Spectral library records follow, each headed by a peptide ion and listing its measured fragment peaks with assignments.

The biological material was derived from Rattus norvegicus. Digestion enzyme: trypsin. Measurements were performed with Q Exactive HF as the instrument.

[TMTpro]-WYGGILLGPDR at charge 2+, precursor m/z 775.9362
112.087   1 <Imm-R-NH3>
158.092   1 <y1-NH3>
175.119   14 <y1>
230.170   3
233.180   2
270.109   1 <int. GPD>
305.214   4 <intact tag>
370.172   4 <y3-NH3>
387.199   1 <y3>
427.193   6 <y4-NH3>
444.220   4 <y4>
463.299   5 <a1>
491.294   8 <b1>
540.278   2 <y5-NH3>
557.304   3 <y5>
626.362   1 <a2>
653.361   1 <y6-NH3>
654.357   3 <b2>
670.389   2 <y6>
711.377   1 <b3>
768.400   7 <b4>
837.440   1
840.494   3 <y8>
853.489   4 <a5>
881.484   10 <b5>
897.515   9 <y9>
947.515   1
994.568   9 <b6>
1060.579   17 <y10>
1107.653   4 <b7>
1164.674   2 <b8>
1215.614   3
1219.627   4
1246.658   6
1300.666   1
1303.680   1
1318.693   5
1321.702   5
1372.704   9
1376.719   12
1389.727   88
1393.740   100
1419.729   13
1550.865   90 <precursor>
Estimated probability: 0.99

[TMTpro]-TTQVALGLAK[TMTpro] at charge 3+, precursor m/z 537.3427
110.071   7
120.081   7
143.118   7 <int. VA-CO>
157.134   4 <int. AL-CO>
171.113   5 <int. VA>
175.119   1
185.128   3 <int. AL>
212.103   1
230.077   2
230.170   4
232.177   2
233.180   3
236.148   4
242.150   3 <int. ALG>
245.153   1
253.666   2
284.197   1 <int. VAL>
304.190   2
305.214   5 <intact tag>
323.225   3
329.146   2
388.253   1
388.288   3
406.262   6 <b1>
418.299   1
440.283   3
450.318   2
451.320   42 <y1>
487.776   2
489.299   7 <b2-H2O>
491.317   1
507.309   8 <b2>
521.355   2
522.357   57 <y2>
524.336   4
564.404   2
591.341   1
607.373   4 <a3>
617.358   19 <b3-H2O>
634.365   4
635.368   100 <b3>
635.435   11 <y3>
646.388   3
691.461   1
692.463   38 <y4>
706.443   5 <a4>
716.424   2 <b4-H2O>
717.408   1 <b4-NH3>
733.435   1
734.437   59 <b4>
745.458   4
777.479   2 <a5>
788.448   1 <b5-NH3>
804.474   2
805.474   67 <b5>
805.546   9 <y5>
876.583   3 <y6>
918.558   8 <b6>
975.580   18 <b7>
1015.570   2
1073.686   5
1075.639   2
1341.741   2
1488.809   2
Estimated probability: 0.99